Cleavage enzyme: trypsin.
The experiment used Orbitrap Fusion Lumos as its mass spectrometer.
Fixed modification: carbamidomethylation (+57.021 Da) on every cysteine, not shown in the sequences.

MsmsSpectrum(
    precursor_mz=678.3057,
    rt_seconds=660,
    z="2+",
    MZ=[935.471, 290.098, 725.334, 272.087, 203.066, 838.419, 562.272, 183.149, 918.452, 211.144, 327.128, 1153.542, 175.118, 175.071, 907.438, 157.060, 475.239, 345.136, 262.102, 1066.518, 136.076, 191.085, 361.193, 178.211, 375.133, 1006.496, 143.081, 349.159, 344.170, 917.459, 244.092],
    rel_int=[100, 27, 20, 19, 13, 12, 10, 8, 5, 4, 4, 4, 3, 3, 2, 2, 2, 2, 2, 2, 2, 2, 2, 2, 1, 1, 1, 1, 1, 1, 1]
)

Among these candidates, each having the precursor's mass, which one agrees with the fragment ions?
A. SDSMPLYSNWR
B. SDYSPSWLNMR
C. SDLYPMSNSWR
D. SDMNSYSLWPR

A, which is SDSMPLYSNWR. Counting the matched b and y ions gives 11 for A, 3 for B, 5 for C and 3 for D.

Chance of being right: 0.99
Annotated peaks: 935.471 is y7, 290.098 is b3, 725.334 is y5, 272.087 is b3-H2O, 203.066 is b2, 838.419 is y6, 562.272 is y4, 183.149 is PL-CO internal, 918.452 is y7-NH3, 211.144 is PL internal, 1153.542 is y9, 175.118 is y1, 175.071 is a2, 475.239 is y3, 262.102 is a3, 1066.518 is y8, 136.076 is immonium Y, 361.193 is y2, 344.170 is y2-NH3, 917.459 is y7-H2O